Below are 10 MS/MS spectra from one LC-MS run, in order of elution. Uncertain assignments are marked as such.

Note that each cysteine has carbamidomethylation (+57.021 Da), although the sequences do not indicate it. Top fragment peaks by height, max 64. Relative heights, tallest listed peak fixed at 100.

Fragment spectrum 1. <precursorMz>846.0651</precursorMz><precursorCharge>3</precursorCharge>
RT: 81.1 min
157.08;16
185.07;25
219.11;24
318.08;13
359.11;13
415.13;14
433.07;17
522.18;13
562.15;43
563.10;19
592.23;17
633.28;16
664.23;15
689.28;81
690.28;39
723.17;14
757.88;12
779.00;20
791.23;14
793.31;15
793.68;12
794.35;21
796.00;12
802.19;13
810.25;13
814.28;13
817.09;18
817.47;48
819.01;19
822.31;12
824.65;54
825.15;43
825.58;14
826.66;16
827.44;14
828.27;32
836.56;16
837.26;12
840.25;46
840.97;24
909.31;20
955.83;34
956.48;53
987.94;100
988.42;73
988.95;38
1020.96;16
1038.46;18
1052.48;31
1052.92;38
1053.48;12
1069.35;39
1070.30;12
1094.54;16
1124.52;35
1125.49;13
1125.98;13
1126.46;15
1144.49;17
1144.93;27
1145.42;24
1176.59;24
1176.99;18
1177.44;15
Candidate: SPTM[Oxidation]EPLLATAHM[Oxidation]SQSTAQYPSR
Confidence in the match: almost certain, 99%
Not ruled out: none found
Mods: oxidation on M4 and oxidation on M13 | Molecular formula: C106H170N30O38S2 | Stretches of unproven order: S1-P2, P6-L8, T10-M13, S14-Q15, T17-Q19, P21-R23
Labelled peaks:
157.08;16 a2+ or y1-H2O+
185.07;25 b2+
219.11;24 unknown
318.08;13 unknown
359.11;13 y3+
415.13;14 b4-H2O+
433.07;17 b4+
522.18;13 y4+
562.15;43 b5+
563.10;19 b5+ 13C
592.23;17 unknown
633.28;16 b12++ or y5-NH3+
664.23;15 unknown
689.28;81 unknown
690.28;39 unknown
723.17;14 unknown
757.88;12 unknown
779.00;20 unknown
791.23;14 unknown
793.31;15 unknown
793.68;12 unknown
794.35;21 unknown
796.00;12 unknown
802.19;13 unknown
810.25;13 unknown
814.28;13 b15++
817.09;18 unknown
817.47;48 y22+++ or y15-H2O++
819.01;19 unknown
822.31;12 y7+
824.65;54 unknown
825.15;43 unknown
825.58;14 unknown
826.66;16 y15++
827.44;14 unknown
828.27;32 unknown
836.56;16 unknown
837.26;12 unknown
840.25;46 precursor-H2O+++
840.97;24 unknown
909.31;20 y8+
955.83;34 unknown
956.48;53 b9+
987.94;100 y18++
988.42;73 unknown
988.95;38 unknown
1020.96;16 unknown
1038.46;18 unknown
1052.48;31 unknown
1052.92;38 y19++
1053.48;12 unknown
1069.35;39 unknown
1070.30;12 unknown
1094.54;16 unknown
1124.52;35 y10+
1125.49;13 y10+ 13C
1125.98;13 unknown
1126.46;15 y20++
1144.49;17 unknown
1144.93;27 unknown
1145.42;24 unknown
1176.59;24 y21++
1176.99;18 unknown
1177.44;15 unknown

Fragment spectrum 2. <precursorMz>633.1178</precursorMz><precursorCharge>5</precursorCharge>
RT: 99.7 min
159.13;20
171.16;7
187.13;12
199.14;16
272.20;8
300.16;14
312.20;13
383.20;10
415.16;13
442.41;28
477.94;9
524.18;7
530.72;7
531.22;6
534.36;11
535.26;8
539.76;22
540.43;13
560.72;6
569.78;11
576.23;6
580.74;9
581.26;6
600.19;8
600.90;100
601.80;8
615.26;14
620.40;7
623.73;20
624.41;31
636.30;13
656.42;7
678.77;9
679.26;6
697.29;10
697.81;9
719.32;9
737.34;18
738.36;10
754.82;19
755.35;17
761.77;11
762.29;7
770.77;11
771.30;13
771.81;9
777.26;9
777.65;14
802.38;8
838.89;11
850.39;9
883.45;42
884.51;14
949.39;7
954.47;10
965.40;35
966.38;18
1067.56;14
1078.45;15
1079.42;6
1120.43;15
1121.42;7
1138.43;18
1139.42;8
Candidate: GKDEAM[Oxidation]AIGGHWSPSLDGPNPEKDPSVLIK
Confidence in the match: almost certain, 99%
Not ruled out: none found
Mods: oxidation on M6 | Molecular formula: C138H217N37O46S | Stretches of unproven order: G1-M6, G9-S13, P14-S15, L16-P21, E22-D24, P25-V27, L28-K30
Labelled peaks:
159.13;20 Imm-W
171.16;7 unknown
187.13;12 y3++
199.14;16 unknown
272.20;8 unknown
300.16;14 unknown
312.20;13 unknown
383.20;10 unknown
415.16;13 unknown
442.41;28 unknown
477.94;9 unknown
524.18;7 unknown
530.72;7 unknown
531.22;6 unknown
534.36;11 unknown
535.26;8 unknown
539.76;22 unknown
540.43;13 unknown
560.72;6 unknown
569.78;11 unknown
576.23;6 unknown
580.74;9 unknown
581.26;6 unknown
600.19;8 unknown
600.90;100 unknown
601.80;8 unknown
615.26;14 unknown
620.40;7 unknown
623.73;20 unknown
624.41;31 unknown
636.30;13 unknown
656.42;7 y6+
678.77;9 b13++
679.26;6 unknown
697.29;10 unknown
697.81;9 unknown
719.32;9 b7+
737.34;18 unknown
738.36;10 unknown
754.82;19 unknown
755.35;17 b22+++ or y14++
761.77;11 unknown
762.29;7 unknown
770.77;11 b15++
771.30;13 unknown
771.81;9 unknown
777.26;9 unknown
777.65;14 y22+++
802.38;8 y15-H2O++
838.89;11 y24+++
850.39;9 unknown
883.45;42 unknown
884.51;14 unknown
949.39;7 unknown
954.47;10 unknown
965.40;35 unknown
966.38;18 unknown
1067.56;14 b21++
1078.45;15 unknown
1079.42;6 unknown
1120.43;15 unknown
1121.42;7 unknown
1138.43;18 unknown
1139.42;8 unknown

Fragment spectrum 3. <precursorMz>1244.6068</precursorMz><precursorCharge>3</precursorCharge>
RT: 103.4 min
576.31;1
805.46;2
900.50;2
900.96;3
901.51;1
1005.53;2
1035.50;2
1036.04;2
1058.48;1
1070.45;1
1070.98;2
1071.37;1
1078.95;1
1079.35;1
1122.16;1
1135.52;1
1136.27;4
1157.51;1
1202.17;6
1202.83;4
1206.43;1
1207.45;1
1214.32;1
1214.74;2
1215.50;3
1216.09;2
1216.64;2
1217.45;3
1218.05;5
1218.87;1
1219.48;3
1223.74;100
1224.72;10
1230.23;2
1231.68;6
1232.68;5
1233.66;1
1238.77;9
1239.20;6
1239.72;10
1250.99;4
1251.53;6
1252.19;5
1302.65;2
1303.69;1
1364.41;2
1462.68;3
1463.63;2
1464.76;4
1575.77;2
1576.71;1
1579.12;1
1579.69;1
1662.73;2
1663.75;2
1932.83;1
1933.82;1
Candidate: M[Oxidation]LM[Oxidation]DRPTQSNIGIQTVDHSLCAPETVSAATQTVK
Confidence in the match: highly likely, 90%
Not ruled out: none found
Mods: oxidation on M1 and oxidation on M3 | Molecular formula: C154H259N45O56S3 | Stretches of unproven order: M1-L20, P23-K34
Labelled peaks:
576.31;1 unknown
805.46;2 unknown
900.50;2 unknown
900.96;3 unknown
901.51;1 unknown
1005.53;2 unknown
1035.50;2 unknown
1036.04;2 unknown
1058.48;1 unknown
1070.45;1 unknown
1070.98;2 unknown
1071.37;1 unknown
1078.95;1 unknown
1079.35;1 unknown
1122.16;1 unknown
1135.52;1 unknown
1136.27;4 unknown
1157.51;1 unknown
1202.17;6 unknown
1202.83;4 unknown
1206.43;1 unknown
1207.45;1 unknown
1214.32;1 unknown
1214.74;2 unknown
1215.50;3 b21++
1216.09;2 unknown
1216.64;2 unknown
1217.45;3 unknown
1218.05;5 unknown
1218.87;1 unknown
1219.48;3 unknown
1223.74;100 unknown
1224.72;10 unknown
1230.23;2 unknown
1231.68;6 y12+
1232.68;5 y12+ 13C
1233.66;1 unknown
1238.77;9 precursor-H2O+++
1239.20;6 unknown
1239.72;10 unknown
1250.99;4 unknown
1251.53;6 b22++
1252.19;5 unknown
1302.65;2 y13+
1303.69;1 y13+ 13C
1364.41;2 unknown
1462.68;3 y14+
1463.63;2 y14+ 13C
1464.76;4 unknown
1575.77;2 unknown
1576.71;1 unknown
1579.12;1 unknown
1579.69;1 unknown
1662.73;2 unknown
1663.75;2 unknown
1932.83;1 unknown
1933.82;1 unknown

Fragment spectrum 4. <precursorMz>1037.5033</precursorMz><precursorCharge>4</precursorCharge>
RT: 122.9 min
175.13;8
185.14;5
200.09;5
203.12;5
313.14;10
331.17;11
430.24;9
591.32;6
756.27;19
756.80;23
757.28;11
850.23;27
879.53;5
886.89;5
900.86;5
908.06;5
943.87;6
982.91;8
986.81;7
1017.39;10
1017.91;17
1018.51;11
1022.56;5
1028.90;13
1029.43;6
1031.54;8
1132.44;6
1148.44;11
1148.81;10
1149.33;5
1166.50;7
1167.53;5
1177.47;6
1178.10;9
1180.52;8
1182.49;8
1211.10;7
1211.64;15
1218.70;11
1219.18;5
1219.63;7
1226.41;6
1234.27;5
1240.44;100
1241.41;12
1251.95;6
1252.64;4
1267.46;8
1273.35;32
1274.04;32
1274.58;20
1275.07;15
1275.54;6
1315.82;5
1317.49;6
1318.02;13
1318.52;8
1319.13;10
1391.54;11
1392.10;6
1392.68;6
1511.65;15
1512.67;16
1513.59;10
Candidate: TTQVSTSPAHGVTVM[Oxidation]SPSTDIFDM[Oxidation]IPFSPISHQSPTSAR
Confidence in the match: highly likely, 90%
Not ruled out: none found
Mods: oxidation on M15 and oxidation on M24 | Molecular formula: C178H280N48O62S2 | Stretches of unproven order: T6-V12, T13-V14, P17-S18, T19-I21, F22-I25, P26-S28, P29-R39
Labelled peaks:
175.13;8 unknown
185.14;5 b2-H2O+
200.09;5 unknown
203.12;5 b2+
313.14;10 b3-H2O+
331.17;11 b3+
430.24;9 b4+
591.32;6 unknown
756.27;19 y14++
756.80;23 unknown
757.28;11 unknown
850.23;27 unknown
879.53;5 unknown
886.89;5 unknown
900.86;5 unknown
908.06;5 unknown
943.87;6 unknown
982.91;8 unknown
986.81;7 unknown
1017.39;10 y18++
1017.91;17 unknown
1018.51;11 unknown
1022.56;5 unknown
1028.90;13 unknown
1029.43;6 unknown
1031.54;8 unknown
1132.44;6 unknown
1148.44;11 b12-H2O+ or y32+++
1148.81;10 unknown
1149.33;5 unknown
1166.50;7 b12+
1167.53;5 b12+ 13C
1177.47;6 unknown
1178.10;9 unknown
1180.52;8 y11+
1182.49;8 y21++
1211.10;7 y34+++
1211.64;15 unknown
1218.70;11 unknown
1219.18;5 unknown
1219.63;7 unknown
1226.41;6 unknown
1234.27;5 unknown
1240.44;100 unknown
1241.41;12 unknown
1251.95;6 unknown
1252.64;4 unknown
1267.46;8 y12+ or b13+
1273.35;32 unknown
1274.04;32 y23++
1274.58;20 unknown
1275.07;15 unknown
1275.54;6 unknown
1315.82;5 y37+++
1317.49;6 unknown
1318.02;13 y24++
1318.52;8 b25++
1319.13;10 unknown
1391.54;11 y25++
1392.10;6 unknown
1392.68;6 unknown
1511.65;15 y14+
1512.67;16 y14+ 13C
1513.59;10 unknown

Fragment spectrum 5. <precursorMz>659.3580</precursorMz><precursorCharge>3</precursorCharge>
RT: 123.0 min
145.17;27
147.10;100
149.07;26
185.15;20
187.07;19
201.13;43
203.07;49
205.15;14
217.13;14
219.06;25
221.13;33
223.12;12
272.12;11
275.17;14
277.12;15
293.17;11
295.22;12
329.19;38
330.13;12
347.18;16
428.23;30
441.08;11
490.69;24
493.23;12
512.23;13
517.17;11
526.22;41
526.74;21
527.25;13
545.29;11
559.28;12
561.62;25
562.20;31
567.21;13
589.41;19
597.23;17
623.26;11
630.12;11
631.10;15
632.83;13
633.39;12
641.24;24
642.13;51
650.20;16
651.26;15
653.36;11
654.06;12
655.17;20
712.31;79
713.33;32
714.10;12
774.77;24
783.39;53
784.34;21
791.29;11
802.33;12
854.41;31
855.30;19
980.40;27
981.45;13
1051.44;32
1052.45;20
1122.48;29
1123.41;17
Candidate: DTVITHELAAAAAGNLVGPR
Confidence in the match: almost certain, 98%
Not ruled out: none found
Mods: none | Molecular formula: C85H142N26O28 | Stretches of unproven order: D1-T2, V3-A9, G14-L16, P19-R20
Labelled peaks:
145.17;27 unknown
147.10;100 unknown
149.07;26 unknown
185.15;20 unknown
187.07;19 unknown
201.13;43 unknown
203.07;49 unknown
205.15;14 unknown
217.13;14 b2+
219.06;25 unknown
221.13;33 unknown
223.12;12 unknown
272.12;11 y2+
275.17;14 unknown
277.12;15 unknown
293.17;11 unknown
295.22;12 unknown
329.19;38 y3+
330.13;12 unknown
347.18;16 unknown
428.23;30 y4+
441.08;11 unknown
490.69;24 b9++
493.23;12 unknown
512.23;13 b5-H2O+
517.17;11 unknown
526.22;41 b10++
526.74;21 unknown
527.25;13 unknown
545.29;11 unknown
559.28;12 unknown
561.62;25 unknown
562.20;31 b11++
567.21;13 unknown
589.41;19 unknown
597.23;17 b12++
623.26;11 unknown
630.12;11 unknown
631.10;15 unknown
632.83;13 b13++
633.39;12 unknown
641.24;24 unknown
642.13;51 unknown
650.20;16 unknown
651.26;15 unknown
653.36;11 precursor-H2O+++
654.06;12 unknown
655.17;20 y6+ or y14++
712.31;79 y7+
713.33;32 y7+ 13C
714.10;12 unknown
774.77;24 b16++ or y16++
783.39;53 y8+
784.34;21 y8+ 13C
791.29;11 unknown
802.33;12 unknown
854.41;31 y9+
855.30;19 y9+ 13C
980.40;27 b9+
981.45;13 b9+ 13C
1051.44;32 b10+
1052.45;20 b10+ 13C
1122.48;29 b11+
1123.41;17 b11+ 13C

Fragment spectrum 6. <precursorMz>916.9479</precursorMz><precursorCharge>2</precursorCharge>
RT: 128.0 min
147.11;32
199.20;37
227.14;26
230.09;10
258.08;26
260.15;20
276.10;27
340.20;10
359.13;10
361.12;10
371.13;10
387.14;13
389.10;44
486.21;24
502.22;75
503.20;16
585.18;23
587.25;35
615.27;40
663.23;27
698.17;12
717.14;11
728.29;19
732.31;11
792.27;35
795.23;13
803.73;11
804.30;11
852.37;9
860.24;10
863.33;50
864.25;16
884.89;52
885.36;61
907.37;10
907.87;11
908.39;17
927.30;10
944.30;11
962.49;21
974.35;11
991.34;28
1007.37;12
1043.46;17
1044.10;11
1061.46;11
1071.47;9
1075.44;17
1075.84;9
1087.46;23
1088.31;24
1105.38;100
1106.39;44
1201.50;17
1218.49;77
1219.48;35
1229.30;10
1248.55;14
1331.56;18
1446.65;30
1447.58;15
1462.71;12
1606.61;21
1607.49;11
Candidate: LLCDILNQAECNIEK
Confidence in the match: almost certain, 99%
Not ruled out: none found
Mods: only the fixed ones | Molecular formula: C76H129N21O27S2 | Stretches of unproven order: none
Labelled peaks:
147.11;32 y1+
199.20;37 a2+
227.14;26 b2+
230.09;10 unknown
258.08;26 y2-H2O+
260.15;20 unknown
276.10;27 y2+
340.20;10 unknown
359.13;10 a3+
361.12;10 unknown
371.13;10 y3-H2O+
387.14;13 b3+
389.10;44 y3+
486.21;24 y4-NH3+
502.22;75 b4+
503.20;16 y4+
585.18;23 unknown
587.25;35 a5+
615.27;40 b5+
663.23;27 y5+
698.17;12 unknown
717.14;11 unknown
728.29;19 b6+
732.31;11 unknown
792.27;35 y6+
795.23;13 unknown
803.73;11 y13++
804.30;11 unknown
852.37;9 unknown
860.24;10 y14++
863.33;50 y7+
864.25;16 y7+ 13C
884.89;52 unknown
885.36;61 unknown
907.37;10 unknown
907.87;11 precursor-H2O++
908.39;17 unknown
927.30;10 unknown
944.30;11 unknown
962.49;21 unknown
974.35;11 y8-NH3+
991.34;28 y8+
1007.37;12 unknown
1043.46;17 unknown
1044.10;11 unknown
1061.46;11 unknown
1071.47;9 unknown
1075.44;17 unknown
1075.84;9 unknown
1087.46;23 y9-H2O+
1088.31;24 unknown
1105.38;100 y9+
1106.39;44 y9+ 13C
1201.50;17 y10-NH3+
1218.49;77 y10+
1219.48;35 y10+ 13C
1229.30;10 unknown
1248.55;14 unknown
1331.56;18 y11+
1446.65;30 y12+
1447.58;15 y12+ 13C
1462.71;12 unknown
1606.61;21 y13+
1607.49;11 y13+ 13C

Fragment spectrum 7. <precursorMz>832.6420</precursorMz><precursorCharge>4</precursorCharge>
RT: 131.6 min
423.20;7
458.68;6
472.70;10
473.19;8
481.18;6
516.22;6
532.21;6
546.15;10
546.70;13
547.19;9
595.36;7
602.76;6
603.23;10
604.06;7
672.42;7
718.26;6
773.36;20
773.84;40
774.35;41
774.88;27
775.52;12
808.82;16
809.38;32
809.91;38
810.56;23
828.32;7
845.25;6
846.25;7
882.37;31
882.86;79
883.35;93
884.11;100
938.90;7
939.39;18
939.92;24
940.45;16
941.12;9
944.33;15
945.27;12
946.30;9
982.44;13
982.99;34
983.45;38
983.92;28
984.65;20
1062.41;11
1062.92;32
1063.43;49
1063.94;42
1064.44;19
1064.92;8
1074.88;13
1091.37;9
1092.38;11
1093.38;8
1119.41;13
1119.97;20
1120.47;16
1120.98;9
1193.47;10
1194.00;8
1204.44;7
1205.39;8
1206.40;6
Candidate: NCHM[Oxidation]GTQVFLCSLFAPVCLDRPIYPCR
Confidence in the match: highly likely, 90%
Not ruled out: none found
Mods: oxidation on M4 | Molecular formula: C144H223N41O40S5 | Stretches of unproven order: N1-Q7, P16-D20, R21-R27
Labelled peaks:
423.20;7 b7++
458.68;6 unknown
472.70;10 b8++
473.19;8 unknown
481.18;6 y7++
516.22;6 unknown
532.21;6 unknown
546.15;10 b9++
546.70;13 unknown
547.19;9 unknown
595.36;7 unknown
602.76;6 b10++
603.23;10 unknown
604.06;7 unknown
672.42;7 unknown
718.26;6 unknown
773.36;20 y12++
773.84;40 unknown
774.35;41 unknown
774.88;27 unknown
775.52;12 unknown
808.82;16 unknown
809.38;32 y13++
809.91;38 unknown
810.56;23 unknown
828.32;7 unknown
845.25;6 b7+
846.25;7 unknown
882.37;31 y14++
882.86;79 unknown
883.35;93 unknown
884.11;100 unknown
938.90;7 unknown
939.39;18 y15++
939.92;24 unknown
940.45;16 unknown
941.12;9 unknown
944.33;15 b8+
945.27;12 unknown
946.30;9 unknown
982.44;13 unknown
982.99;34 y16++
983.45;38 unknown
983.92;28 unknown
984.65;20 unknown
1062.41;11 unknown
1062.92;32 y17++
1063.43;49 unknown
1063.94;42 unknown
1064.44;19 unknown
1064.92;8 unknown
1074.88;13 unknown
1091.37;9 b9+
1092.38;11 unknown
1093.38;8 unknown
1119.41;13 y18++
1119.97;20 unknown
1120.47;16 unknown
1120.98;9 unknown
1193.47;10 unknown
1194.00;8 unknown
1204.44;7 b10+
1205.39;8 unknown
1206.40;6 unknown

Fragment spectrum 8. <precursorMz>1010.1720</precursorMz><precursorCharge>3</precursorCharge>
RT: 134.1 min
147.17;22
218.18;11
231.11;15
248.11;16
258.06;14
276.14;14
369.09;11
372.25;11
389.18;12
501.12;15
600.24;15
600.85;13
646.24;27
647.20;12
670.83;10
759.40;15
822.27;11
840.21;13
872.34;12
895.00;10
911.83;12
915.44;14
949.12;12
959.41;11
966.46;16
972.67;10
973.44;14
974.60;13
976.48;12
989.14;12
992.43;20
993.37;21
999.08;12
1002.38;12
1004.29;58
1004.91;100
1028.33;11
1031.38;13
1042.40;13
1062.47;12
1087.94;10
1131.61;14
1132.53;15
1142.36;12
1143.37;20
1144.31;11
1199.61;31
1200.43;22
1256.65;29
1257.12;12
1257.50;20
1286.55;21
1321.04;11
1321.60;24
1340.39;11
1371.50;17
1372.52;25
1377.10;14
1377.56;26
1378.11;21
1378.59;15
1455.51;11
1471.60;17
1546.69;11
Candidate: QFLESYSLEEEKTSASPETLLGEIEAK
Confidence in the match: almost certain, 99%
Not ruled out: none found
Mods: none | Molecular formula: C133H210N30O50 | Stretches of unproven order: Q1-F2, E4-S7, E10-A15, P17-E18, T19-L20, G22-E25
Labelled peaks:
147.17;22 y1+
218.18;11 y2+
231.11;15 unknown
248.11;16 a2+
258.06;14 b2-H2O+
276.14;14 b2+
369.09;11 unknown
372.25;11 b3-NH3+
389.18;12 b3+
501.12;15 b4-NH3+
600.24;15 unknown
600.85;13 unknown
646.24;27 y6+
647.20;12 y6+ 13C
670.83;10 unknown
759.40;15 y7+
822.27;11 unknown
840.21;13 unknown
872.34;12 y8+ or b15++
895.00;10 unknown
911.83;12 unknown
915.44;14 b16++
949.12;12 unknown
959.41;11 unknown
966.46;16 y18++
972.67;10 unknown
973.44;14 y9+
974.60;13 unknown
976.48;12 unknown
989.14;12 unknown
992.43;20 unknown
993.37;21 unknown
999.08;12 unknown
1002.38;12 unknown
1004.29;58 precursor-H2O+++
1004.91;100 unknown
1028.33;11 b18++
1031.38;13 y19++
1042.40;13 unknown
1062.47;12 unknown
1087.94;10 y20++
1131.61;14 unknown
1132.53;15 unknown
1142.36;12 unknown
1143.37;20 unknown
1144.31;11 unknown
1199.61;31 y11+
1200.43;22 y11+ 13C
1256.65;29 unknown
1257.12;12 unknown
1257.50;20 unknown
1286.55;21 y12+
1321.04;11 y24++
1321.60;24 unknown
1340.39;11 unknown
1371.50;17 unknown
1372.52;25 unknown
1377.10;14 unknown
1377.56;26 y25++
1378.11;21 unknown
1378.59;15 unknown
1455.51;11 unknown
1471.60;17 unknown
1546.69;11 unknown

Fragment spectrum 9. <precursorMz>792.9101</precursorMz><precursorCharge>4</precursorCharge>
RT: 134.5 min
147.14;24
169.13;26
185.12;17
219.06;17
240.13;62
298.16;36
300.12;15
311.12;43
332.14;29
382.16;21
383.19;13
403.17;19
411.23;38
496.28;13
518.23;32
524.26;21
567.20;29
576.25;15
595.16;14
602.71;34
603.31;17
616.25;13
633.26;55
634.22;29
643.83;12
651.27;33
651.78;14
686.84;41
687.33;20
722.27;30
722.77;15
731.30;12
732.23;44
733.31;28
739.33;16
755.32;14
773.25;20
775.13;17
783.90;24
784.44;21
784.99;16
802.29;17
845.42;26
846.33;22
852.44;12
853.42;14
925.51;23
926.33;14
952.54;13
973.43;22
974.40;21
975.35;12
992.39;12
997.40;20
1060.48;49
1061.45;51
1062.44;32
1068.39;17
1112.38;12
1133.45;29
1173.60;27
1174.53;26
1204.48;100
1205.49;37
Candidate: RWYDVQSVVPHPGSRPDSLEDDLILFK
Confidence in the match: less likely, 35%
Not ruled out: none found
Labelled peaks:
147.14;24 y1+
169.13;26 unknown
185.12;17 unknown
219.06;17 unknown
240.13;62 unknown
298.16;36 unknown
300.12;15 unknown
311.12;43 b4++
332.14;29 unknown
382.16;21 unknown
383.19;13 unknown
403.17;19 unknown
411.23;38 unknown
496.28;13 unknown
518.23;32 b8++
524.26;21 unknown
567.20;29 b9++
576.25;15 unknown
595.16;14 unknown
602.71;34 unknown
603.31;17 b4-H2O+
616.25;13 unknown
633.26;55 y5+
634.22;29 y5+ 13C
643.83;12 unknown
651.27;33 unknown
651.78;14 unknown
686.84;41 unknown
687.33;20 unknown
722.27;30 unknown
722.77;15 unknown
731.30;12 unknown
732.23;44 unknown
733.31;28 unknown
739.33;16 unknown
755.32;14 unknown
773.25;20 unknown
775.13;17 unknown
783.90;24 unknown
784.44;21 unknown
784.99;16 unknown
802.29;17 unknown
845.42;26 y7-H2O+
846.33;22 unknown
852.44;12 unknown
853.42;14 y15++
925.51;23 unknown
926.33;14 unknown
952.54;13 unknown
973.43;22 unknown
974.40;21 unknown
975.35;12 unknown
992.39;12 y8+
997.40;20 unknown
1060.48;49 unknown
1061.45;51 unknown
1062.44;32 unknown
1068.39;17 y19++
1112.38;12 unknown
1133.45;29 b9+
1173.60;27 unknown
1174.53;26 unknown
1204.48;100 unknown
1205.49;37 unknown

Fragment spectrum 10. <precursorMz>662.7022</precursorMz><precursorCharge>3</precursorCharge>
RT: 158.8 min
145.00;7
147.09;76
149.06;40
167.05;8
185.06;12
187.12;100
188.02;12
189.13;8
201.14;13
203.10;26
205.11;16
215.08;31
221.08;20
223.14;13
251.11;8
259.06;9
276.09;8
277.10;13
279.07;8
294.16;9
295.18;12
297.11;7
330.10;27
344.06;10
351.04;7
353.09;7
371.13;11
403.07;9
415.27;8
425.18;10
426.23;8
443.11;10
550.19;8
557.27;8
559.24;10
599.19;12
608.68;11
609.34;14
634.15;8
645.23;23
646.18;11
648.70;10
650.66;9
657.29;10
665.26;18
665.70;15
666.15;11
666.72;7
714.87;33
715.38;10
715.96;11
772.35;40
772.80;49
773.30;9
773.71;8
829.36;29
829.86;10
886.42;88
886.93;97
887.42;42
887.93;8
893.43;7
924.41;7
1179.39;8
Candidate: DVDLDVLVEALRPVGTFK
Confidence in the match: almost certain, 99%
Not ruled out: none found
Mods: none | Molecular formula: C90H148N22O28 | Stretches of unproven order: D1-V2, E9-T16
Labelled peaks:
145.00;7 unknown
147.09;76 y1+
149.06;40 unknown
167.05;8 unknown
185.06;12 unknown
187.12;100 a2+
188.02;12 unknown
189.13;8 unknown
201.14;13 unknown
203.10;26 unknown
205.11;16 unknown
215.08;31 b2+
221.08;20 unknown
223.14;13 unknown
251.11;8 unknown
259.06;9 unknown
276.09;8 unknown
277.10;13 y2-NH3+
279.07;8 unknown
294.16;9 y2+
295.18;12 unknown
297.11;7 unknown
330.10;27 b3+
344.06;10 unknown
351.04;7 unknown
353.09;7 unknown
371.13;11 unknown
403.07;9 unknown
415.27;8 a4+
425.18;10 b4-H2O+
426.23;8 unknown
443.11;10 b4+
550.19;8 unknown
557.27;8 unknown
559.24;10 y10++
599.19;12 unknown
608.68;11 unknown
609.34;14 y11++
634.15;8 unknown
645.23;23 unknown
646.18;11 unknown
648.70;10 unknown
650.66;9 unknown
657.29;10 b6+
665.26;18 y12++
665.70;15 unknown
666.15;11 unknown
666.72;7 unknown
714.87;33 y13++
715.38;10 unknown
715.96;11 unknown
772.35;40 unknown
772.80;49 y14++
773.30;9 unknown
773.71;8 unknown
829.36;29 y15++
829.86;10 unknown
886.42;88 unknown
886.93;97 y16++
887.42;42 unknown
887.93;8 unknown
893.43;7 unknown
924.41;7 unknown
1179.39;8 unknown

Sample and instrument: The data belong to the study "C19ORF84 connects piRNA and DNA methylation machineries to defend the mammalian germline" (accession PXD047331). Sample origin: Mus musculus. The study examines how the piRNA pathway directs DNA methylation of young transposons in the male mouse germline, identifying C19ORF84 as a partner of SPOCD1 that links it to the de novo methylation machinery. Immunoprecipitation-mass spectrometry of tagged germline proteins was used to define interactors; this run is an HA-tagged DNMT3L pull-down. The proteins had been digested by trypsin. Fragmentation: HCD; instrument: Orbitrap Fusion Lumos. Expect fragment mass errors of up to 0.5 m/z.